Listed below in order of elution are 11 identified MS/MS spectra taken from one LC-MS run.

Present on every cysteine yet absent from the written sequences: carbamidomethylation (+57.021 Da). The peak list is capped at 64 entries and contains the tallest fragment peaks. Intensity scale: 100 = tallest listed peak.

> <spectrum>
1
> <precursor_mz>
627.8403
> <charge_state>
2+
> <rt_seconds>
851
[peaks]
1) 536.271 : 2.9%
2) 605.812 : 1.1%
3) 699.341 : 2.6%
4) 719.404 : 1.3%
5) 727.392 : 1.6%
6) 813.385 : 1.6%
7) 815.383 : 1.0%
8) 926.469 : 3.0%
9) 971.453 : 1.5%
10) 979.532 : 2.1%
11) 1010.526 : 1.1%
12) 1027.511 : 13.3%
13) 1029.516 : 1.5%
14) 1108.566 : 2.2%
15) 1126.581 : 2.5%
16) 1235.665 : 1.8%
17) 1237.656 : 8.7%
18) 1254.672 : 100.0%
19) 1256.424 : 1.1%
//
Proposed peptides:
1. KVTINYPYEK | 99%
Elemental formula: C59H91N13O17; Intensity explained: 87%; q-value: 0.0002; Organism: Phytophthora nicotianae; Measured neutral mass: 1253.666 Da
Interpreted peaks: 536.271 y4, 699.341 y5, 719.404 b6, 813.385 y6, 926.469 y7, 979.532 b8, 1027.511 y8, 1108.566 b9, 1126.581 y9, 1254.672 precursor

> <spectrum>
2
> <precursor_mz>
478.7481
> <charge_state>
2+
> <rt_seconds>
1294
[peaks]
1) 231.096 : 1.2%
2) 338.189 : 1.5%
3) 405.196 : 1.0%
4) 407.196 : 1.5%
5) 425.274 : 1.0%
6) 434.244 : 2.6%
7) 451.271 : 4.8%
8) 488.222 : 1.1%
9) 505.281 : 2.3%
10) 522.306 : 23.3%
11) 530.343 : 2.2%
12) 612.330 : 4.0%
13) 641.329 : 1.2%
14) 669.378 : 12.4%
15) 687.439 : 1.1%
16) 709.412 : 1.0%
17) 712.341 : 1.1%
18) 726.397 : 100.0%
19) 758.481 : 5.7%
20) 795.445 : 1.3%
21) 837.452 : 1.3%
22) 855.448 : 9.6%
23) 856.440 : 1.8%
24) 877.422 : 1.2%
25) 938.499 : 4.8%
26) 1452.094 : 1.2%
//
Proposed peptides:
1. TEGFALYR | 99%
Elemental formula: C44H65N11O13; Intensity explained: 83%; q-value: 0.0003; Measured neutral mass: 955.482 Da
Interpreted peaks: 231.096 b2, 338.189 y2, 434.244 y3-NH3, 451.271 y3, 488.222 b5-H2O, 505.281 y4-NH3, 522.306 y4, 669.378 y5, 726.397 y6, 855.448 y7

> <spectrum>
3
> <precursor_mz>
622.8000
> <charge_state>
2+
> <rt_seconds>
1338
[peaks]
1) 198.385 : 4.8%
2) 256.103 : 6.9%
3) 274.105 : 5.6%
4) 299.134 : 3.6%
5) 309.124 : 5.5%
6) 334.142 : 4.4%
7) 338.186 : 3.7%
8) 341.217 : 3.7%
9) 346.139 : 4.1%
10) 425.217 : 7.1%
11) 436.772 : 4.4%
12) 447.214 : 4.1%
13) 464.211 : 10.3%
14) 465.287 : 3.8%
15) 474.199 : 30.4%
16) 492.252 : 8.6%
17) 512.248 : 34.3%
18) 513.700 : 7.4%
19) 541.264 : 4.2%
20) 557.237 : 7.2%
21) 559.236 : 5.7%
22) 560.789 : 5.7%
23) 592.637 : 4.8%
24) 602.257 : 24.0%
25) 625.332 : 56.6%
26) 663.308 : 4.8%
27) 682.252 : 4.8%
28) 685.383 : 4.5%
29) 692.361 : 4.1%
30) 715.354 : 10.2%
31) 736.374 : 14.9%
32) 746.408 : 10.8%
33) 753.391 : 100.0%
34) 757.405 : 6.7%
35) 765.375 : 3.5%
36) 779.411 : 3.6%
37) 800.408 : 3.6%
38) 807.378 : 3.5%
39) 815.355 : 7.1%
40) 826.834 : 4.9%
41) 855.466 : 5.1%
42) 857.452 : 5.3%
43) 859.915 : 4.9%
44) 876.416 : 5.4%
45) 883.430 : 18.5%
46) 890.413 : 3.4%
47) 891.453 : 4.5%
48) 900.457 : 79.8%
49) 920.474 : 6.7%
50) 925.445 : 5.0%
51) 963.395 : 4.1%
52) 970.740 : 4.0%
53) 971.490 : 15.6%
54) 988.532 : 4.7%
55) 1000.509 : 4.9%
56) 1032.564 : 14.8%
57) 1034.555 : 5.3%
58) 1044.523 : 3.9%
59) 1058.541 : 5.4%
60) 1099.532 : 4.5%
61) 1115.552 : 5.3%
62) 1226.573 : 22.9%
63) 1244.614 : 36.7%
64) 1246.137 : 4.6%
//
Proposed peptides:
1. EGSAFQLSSYR | 99%
Elemental formula: C54H81N15O19; Intensity explained: 57%; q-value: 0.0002; Measured neutral mass: 1243.585 Da
Interpreted peaks: 274.105 b3, 338.186 y2, 425.217 y3, 474.199 b5-H2O, 512.248 y4, 602.257 b6-H2O, 625.332 y5, 715.354 b7-H2O, 736.374 y6-NH3, 753.391 y6, 883.430 y7-NH3, 900.457 y7, 971.490 y8, 1058.541 y9, 1115.552 y10

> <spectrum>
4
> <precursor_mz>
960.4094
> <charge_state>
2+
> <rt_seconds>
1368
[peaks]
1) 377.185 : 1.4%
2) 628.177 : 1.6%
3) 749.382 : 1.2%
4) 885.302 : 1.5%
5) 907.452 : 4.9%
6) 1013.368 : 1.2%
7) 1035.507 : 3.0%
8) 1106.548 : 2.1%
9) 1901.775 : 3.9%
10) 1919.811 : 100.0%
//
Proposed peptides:
1. YCGSCWAQGTTSALSDR | 90%
Elemental formula: C78H118N24O29S2; Intensity explained: 97%; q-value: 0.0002; Measured neutral mass: 1918.804 Da
Interpreted peaks: 377.185 y3, 628.177 b5, 749.382 y7, 885.302 b7, 907.452 y9, 1013.368 b8, 1035.507 y10, 1106.548 y11, 1919.811 precursor

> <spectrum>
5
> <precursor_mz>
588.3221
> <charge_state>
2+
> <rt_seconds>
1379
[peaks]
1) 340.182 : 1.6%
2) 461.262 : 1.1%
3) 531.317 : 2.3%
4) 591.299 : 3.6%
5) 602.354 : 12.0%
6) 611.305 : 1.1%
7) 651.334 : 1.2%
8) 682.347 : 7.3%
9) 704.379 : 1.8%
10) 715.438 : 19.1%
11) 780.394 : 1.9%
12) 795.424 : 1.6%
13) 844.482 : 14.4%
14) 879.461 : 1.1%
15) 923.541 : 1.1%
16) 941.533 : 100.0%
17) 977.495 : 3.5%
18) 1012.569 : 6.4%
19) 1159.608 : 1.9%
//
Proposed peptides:
1. YAPEIAAEAIK | 99%
Elemental formula: C54H86N12O17; Intensity explained: 85%; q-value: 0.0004; Measured neutral mass: 1174.630 Da
Interpreted peaks: 531.317 y5, 602.354 y6, 611.305 internal-PEIAAE, 715.438 y7, 844.482 y8, 941.533 y9, 1012.569 y10

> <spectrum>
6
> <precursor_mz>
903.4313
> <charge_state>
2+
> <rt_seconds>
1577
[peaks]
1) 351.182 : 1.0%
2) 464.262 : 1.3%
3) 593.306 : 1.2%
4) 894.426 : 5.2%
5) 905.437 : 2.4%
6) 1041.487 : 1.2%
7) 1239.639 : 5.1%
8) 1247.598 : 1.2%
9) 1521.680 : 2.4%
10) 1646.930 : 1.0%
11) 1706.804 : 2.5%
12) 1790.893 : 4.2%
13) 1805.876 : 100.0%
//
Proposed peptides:
1. VHNIEATFGEEEFVGK | 90%
Elemental formula: C81H120N20O27; Intensity explained: 87%; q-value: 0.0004; Measured neutral mass: 1804.848 Da
Interpreted peaks: 351.182 b3, 464.262 b4, 593.306 b5, 894.426 y8, 1041.487 y9, 1706.804 y15, 1805.876 precursor

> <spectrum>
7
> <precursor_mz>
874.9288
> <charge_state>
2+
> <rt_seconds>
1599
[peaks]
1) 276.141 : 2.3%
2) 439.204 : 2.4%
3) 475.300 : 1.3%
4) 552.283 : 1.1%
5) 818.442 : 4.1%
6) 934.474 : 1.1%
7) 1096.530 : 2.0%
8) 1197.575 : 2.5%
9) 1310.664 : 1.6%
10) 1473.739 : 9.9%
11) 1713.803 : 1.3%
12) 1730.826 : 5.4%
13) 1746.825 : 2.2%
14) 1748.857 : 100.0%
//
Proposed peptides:
1. FQYLTYDDIDATKR | 90%
Elemental formula: C79H117N19O26; Intensity explained: 91%; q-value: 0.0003; Measured neutral mass: 1747.843 Da
Interpreted peaks: 439.204 b3, 475.300 y4, 552.283 b4, 818.442 y7, 1096.530 y9, 1197.575 y10, 1310.664 y11, 1473.739 y12, 1748.857 precursor

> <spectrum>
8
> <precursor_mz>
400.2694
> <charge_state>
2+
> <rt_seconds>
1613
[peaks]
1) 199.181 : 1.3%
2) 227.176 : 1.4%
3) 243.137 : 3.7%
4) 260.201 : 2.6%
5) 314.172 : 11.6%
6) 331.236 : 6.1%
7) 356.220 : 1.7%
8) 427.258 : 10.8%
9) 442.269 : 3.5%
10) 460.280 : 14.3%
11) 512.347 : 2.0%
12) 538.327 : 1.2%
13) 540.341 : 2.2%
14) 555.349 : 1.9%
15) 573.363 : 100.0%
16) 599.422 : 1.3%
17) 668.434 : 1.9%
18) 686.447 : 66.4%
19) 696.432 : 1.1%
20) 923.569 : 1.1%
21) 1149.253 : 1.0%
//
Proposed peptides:
1. LLLEAIK | 98%
Elemental formula: C38H70N8O10; Intensity explained: 98%; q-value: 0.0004; Measured neutral mass: 798.524 Da
Interpreted peaks: 199.181 a2, 227.176 b2, 243.137 internal-LE, 260.201 y2, 314.172 internal-LEA, 331.236 y3, 356.220 internal-LLE, 427.258 internal-LLEA, 442.269 y4-H2O, 460.280 y4, 512.347 a5, 540.341 b5, 555.349 y5-H2O, 573.363 y5, 668.434 y6-H2O, 686.447 y6

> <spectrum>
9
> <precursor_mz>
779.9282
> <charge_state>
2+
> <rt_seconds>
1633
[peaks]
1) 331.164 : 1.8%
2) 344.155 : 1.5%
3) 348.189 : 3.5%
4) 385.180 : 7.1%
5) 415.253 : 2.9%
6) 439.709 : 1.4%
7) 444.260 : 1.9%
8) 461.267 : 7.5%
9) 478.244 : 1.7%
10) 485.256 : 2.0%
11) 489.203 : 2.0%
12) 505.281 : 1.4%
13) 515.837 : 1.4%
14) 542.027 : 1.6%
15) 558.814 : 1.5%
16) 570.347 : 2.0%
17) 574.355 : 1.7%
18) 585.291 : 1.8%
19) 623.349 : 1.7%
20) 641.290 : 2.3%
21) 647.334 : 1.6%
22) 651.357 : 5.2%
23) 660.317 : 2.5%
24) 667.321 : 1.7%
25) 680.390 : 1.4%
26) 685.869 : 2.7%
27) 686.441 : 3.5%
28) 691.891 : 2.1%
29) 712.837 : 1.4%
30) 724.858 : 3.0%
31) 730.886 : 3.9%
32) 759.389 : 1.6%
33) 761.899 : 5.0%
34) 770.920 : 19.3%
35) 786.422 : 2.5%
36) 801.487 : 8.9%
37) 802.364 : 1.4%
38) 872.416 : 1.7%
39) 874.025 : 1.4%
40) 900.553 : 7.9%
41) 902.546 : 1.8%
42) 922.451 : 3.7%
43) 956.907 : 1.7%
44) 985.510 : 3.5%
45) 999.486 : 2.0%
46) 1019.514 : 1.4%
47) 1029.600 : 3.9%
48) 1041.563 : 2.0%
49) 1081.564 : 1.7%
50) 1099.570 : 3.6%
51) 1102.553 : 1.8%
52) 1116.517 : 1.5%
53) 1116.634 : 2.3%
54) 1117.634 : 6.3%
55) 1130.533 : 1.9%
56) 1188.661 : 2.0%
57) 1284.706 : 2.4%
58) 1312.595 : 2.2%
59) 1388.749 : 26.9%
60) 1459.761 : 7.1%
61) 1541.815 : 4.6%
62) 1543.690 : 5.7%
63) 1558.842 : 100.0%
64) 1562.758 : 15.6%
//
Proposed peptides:
1. VASGGASEVNLIINSK | 99%
Elemental formula: C66H115N19O24; Intensity explained: 63%; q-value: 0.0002; Measured neutral mass: 1557.842 Da
Interpreted peaks: 331.164 y3-NH3, 348.189 y3, 461.267 y4, 558.814 y10 2+, 574.355 y5, 641.290 b8-H2O, 651.357 y13 2+, 685.869 y14-H2O 2+, 770.920 precursor-H2O 2+, 801.487 y7, 872.416 b10, 900.553 y8, 985.510 b11, 1029.600 y9, 1081.564 b12-NH3, 1116.634 y10, 1388.749 y14, 1459.761 y15, 1558.842 precursor

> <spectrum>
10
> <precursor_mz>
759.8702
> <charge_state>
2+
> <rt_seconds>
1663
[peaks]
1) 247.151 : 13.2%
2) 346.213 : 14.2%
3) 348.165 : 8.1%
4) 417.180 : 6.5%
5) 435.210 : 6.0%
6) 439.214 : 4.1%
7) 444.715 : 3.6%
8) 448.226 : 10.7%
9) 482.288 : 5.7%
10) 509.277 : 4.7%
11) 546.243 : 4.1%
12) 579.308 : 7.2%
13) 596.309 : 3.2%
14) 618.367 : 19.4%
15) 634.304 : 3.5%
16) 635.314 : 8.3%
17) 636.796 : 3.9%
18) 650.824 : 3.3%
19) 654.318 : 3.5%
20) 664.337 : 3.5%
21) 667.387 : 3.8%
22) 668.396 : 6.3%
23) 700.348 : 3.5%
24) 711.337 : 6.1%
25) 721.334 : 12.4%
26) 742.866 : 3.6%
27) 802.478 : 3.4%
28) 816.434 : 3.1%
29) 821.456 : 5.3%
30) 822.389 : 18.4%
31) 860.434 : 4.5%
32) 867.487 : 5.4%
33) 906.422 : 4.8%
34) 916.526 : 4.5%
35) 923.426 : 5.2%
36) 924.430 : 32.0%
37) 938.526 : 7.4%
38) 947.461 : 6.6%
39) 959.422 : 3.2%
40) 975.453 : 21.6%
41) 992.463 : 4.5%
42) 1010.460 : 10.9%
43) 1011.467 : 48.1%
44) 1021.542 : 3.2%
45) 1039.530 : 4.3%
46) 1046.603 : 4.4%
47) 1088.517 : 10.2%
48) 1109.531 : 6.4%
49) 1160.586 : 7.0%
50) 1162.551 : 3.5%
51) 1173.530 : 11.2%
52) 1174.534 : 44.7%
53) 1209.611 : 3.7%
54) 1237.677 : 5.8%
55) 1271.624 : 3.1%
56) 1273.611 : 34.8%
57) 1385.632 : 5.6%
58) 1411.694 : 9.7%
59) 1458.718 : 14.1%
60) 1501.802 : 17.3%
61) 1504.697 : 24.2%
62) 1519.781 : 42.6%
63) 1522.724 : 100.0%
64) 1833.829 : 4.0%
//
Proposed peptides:
1. VFVYSTTSWGM[+15.9949]PK | 90%
Elemental formula: C71H103N15O20S; Intensity explained: 15%; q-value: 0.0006; Measured neutral mass: 1517.726 Da
Interpreted peaks: 346.213 b3, 448.226 y4, 509.277 b4, 596.309 b5, 634.304 y5, 636.796 y11 2+, 721.334 y6, 822.389 y7, 923.426 y8, 992.463 y9-H2O, 1010.460 y9, 1109.531 y10-CH4SO, 1173.530 y10

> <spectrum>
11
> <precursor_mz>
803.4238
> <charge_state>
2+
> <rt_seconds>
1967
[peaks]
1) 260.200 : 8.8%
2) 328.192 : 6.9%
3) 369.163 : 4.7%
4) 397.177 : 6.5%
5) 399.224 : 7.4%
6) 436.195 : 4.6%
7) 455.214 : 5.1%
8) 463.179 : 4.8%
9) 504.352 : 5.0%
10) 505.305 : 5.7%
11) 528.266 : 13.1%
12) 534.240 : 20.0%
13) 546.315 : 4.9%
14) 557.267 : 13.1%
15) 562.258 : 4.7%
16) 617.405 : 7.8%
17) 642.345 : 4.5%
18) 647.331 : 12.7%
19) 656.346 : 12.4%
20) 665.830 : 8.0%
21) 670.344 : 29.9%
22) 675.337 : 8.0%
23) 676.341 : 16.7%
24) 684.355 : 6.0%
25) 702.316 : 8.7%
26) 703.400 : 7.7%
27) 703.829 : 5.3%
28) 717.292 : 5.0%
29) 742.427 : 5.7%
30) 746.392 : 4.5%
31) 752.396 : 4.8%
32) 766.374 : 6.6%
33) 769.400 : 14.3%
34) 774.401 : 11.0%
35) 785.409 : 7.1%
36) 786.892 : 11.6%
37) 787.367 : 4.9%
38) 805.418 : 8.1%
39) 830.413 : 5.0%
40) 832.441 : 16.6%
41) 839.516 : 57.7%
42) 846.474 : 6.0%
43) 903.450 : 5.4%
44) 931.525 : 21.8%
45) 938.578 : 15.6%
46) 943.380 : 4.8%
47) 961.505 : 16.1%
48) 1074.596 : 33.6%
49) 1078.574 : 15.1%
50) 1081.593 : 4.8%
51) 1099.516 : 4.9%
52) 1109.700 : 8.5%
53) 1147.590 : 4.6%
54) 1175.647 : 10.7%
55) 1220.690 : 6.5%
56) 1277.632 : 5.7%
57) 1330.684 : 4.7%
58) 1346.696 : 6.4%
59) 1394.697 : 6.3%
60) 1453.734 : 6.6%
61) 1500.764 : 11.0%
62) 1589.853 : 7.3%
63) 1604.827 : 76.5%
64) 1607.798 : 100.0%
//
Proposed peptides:
1. VLDAEFVETQIVDK | 90%
Elemental formula: C72H116N16O25; Intensity explained: 14%; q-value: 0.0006; Measured neutral mass: 1604.833 Da
Interpreted peaks: 328.192 b3, 399.224 b4, 528.266 b5, 675.337 b6, 703.400 y6, 774.401 b7, 832.441 y7, 903.450 b8, 931.525 y8, 1078.574 y9

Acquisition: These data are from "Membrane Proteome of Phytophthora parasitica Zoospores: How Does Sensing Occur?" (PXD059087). Sample from Phytophthora nicotianae. Sample details: material: zoospore flagella membrane fraction; time: zoospore stage; medium: V8 liquid medium, then 2% water agar for 7 days, zoospores released in water; extract: membrane-enriched (Mem-PER), SDS-PAGE gel band in-gel tryptic digest. The peptides come from proteins digested with trypsin. Mass spectrometer used: timsTOF Pro.